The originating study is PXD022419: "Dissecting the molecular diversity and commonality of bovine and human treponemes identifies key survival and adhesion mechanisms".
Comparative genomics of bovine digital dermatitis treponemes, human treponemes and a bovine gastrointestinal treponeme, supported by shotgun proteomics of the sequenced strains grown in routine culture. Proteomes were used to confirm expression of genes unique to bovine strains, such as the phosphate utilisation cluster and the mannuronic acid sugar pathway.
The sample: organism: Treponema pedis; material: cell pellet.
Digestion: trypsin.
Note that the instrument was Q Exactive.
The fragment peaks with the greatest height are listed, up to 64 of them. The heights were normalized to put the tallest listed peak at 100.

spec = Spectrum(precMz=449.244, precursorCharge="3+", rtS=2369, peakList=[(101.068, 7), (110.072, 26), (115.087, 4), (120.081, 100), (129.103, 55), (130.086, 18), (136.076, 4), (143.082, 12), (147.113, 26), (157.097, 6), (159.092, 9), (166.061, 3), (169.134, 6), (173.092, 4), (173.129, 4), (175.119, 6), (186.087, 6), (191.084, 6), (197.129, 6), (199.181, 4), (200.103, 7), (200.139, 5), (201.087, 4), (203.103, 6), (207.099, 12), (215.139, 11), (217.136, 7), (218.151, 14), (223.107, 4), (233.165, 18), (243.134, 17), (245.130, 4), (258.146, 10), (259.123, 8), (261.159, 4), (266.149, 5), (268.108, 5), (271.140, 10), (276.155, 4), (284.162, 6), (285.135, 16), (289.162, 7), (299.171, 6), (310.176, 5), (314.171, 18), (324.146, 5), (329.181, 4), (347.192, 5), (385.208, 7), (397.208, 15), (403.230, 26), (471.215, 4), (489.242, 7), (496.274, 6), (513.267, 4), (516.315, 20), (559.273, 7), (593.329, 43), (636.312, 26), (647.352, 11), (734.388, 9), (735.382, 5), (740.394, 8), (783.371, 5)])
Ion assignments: 147.11 = y1, 218.15 = y2, 403.23 = y4, 516.32 = y5, 647.35 = y6, 734.39 = y7, 243.13 = b2, 314.17 = b3, 385.21 = b4, 513.27 = b5, 129.10 = y1-H2O, 130.09 = y1-NH3, 200.14 = y2-H2O, 329.18 = y3-NH3, 215.14 = a2, 271.14 = int(AAQ), 299.17 = int(AQV)
Hits:
* LEAAQVSMLGQAK: 99%
PTMs: none | Chemical formula: C57H100N16O19S | Bond coverage: 10 of 12 | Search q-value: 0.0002 | Protein: Chaperonin GroEL (groEL, S5ZQ70)
Looks chimeric with: GVFPVSYK, charge 2, m/z 448.75; its peaks: 157.10 = b2, 310.18 = y2, 397.21 = y3, 496.27 = y4, 593.33 = y5, 740.39 = y6